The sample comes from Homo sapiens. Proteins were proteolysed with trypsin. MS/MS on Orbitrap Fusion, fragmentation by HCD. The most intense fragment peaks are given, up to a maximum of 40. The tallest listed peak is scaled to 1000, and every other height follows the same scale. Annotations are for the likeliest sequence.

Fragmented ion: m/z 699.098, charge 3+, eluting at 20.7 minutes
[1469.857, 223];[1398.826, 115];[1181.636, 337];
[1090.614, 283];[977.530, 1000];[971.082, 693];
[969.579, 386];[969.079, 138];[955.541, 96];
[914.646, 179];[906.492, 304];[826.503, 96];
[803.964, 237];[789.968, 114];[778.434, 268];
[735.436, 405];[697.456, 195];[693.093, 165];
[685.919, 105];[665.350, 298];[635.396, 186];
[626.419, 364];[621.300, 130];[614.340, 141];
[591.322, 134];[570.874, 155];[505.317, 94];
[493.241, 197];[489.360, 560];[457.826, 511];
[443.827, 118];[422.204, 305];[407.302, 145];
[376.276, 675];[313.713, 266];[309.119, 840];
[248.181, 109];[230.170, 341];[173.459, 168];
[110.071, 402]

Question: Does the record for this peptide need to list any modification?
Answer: Yes, the peptide is modified: a TMT 6/10/11-plex tag on the N-terminus, a TMT 6/10/11-plex tag on K2 and a TMT 6/10/11-plex tag on K12.

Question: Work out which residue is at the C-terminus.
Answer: K, lysine.

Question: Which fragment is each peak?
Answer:
- y(1), 376.276
- y(2), 489.360
- y(3), 626.419
- y(3)²⁺, 313.713
- y(4), 697.456
- y(5), 826.503
- y(6), 955.541
- y(8), 1181.636
- y(8)²⁺, 591.322
- b(3)²⁺, 407.302
- b(4), 914.646
- b(4)²⁺, 457.826
- b(6)²⁺, 570.874
- b(7)²⁺, 635.396
- b(8), 1398.826
- b(9), 1469.857
- b(9)²⁺, 735.436
- b(10)²⁺, 803.964
- precursor-H2O³⁺, 693.093
- Imm-H, 110.071
- tag ion, 230.170

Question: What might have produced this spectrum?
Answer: {"[TMT6plex]-IK[TMT6plex]LTPEEEAHLK[TMT6plex]": 0.99}

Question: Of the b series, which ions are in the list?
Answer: b3, b4, b6, b7, b8, b9 and b10.

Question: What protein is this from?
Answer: L-lactate dehydrogenase A-like 6B (LDHAL6B, Q9BYZ2), residues 355 to 366.

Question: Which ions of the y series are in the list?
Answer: y1, y2, y3, y4, y5, y6 and y8.